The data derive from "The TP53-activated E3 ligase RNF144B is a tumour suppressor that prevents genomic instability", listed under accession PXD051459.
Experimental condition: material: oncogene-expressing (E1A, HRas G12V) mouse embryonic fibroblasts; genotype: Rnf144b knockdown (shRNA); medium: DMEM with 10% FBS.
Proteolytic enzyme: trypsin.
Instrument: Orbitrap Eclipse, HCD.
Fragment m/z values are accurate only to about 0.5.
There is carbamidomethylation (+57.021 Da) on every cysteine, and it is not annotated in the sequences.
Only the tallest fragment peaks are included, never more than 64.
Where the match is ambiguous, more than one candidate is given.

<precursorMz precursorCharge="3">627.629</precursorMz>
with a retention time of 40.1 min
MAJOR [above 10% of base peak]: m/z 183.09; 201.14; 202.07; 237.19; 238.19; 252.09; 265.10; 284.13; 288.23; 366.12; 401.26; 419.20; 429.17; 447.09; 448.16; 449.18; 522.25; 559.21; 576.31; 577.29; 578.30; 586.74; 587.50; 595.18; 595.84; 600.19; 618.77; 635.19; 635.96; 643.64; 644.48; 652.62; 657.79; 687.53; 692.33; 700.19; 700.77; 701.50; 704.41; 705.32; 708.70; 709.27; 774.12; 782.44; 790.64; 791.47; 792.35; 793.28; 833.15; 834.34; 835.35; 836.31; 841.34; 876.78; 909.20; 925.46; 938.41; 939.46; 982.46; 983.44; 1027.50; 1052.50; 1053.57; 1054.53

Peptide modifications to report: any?
No, none to report.

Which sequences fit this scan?
* EATYINHNFSQQCLR - confident, 99%

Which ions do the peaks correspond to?
183.09: b(2)-H2O
201.14: b(2)
284.13: b(3)-H2O
288.23: y(2)
448.16: y(3)
449.18: y(3) isotope
576.31: y(4)
577.29: y(4) isotope
595.18: y(9)++
644.48: b(11)-H2O++
652.62: y(10)++
692.33: b(6)
704.41: y(5)
705.32: y(5) isotope
709.27: y(11)++
790.64: y(12)++
791.47: y(6)
792.35: y(6) isotope
841.34: y(13)++
876.78: y(14)++
925.46: b(8)-H2O
938.41: y(7)
1052.50: y(8)
1053.57: y(8) isotope

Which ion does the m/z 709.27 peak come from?
The ion observed at m/z 709.27 is y(11)++. It represents the last 11 residues (INHNFSQQCLR), charge 2+.

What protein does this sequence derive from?
Eukaryotic translation initiation factor 3 subunit D (Eif3d, O70194), residues 315 to 329.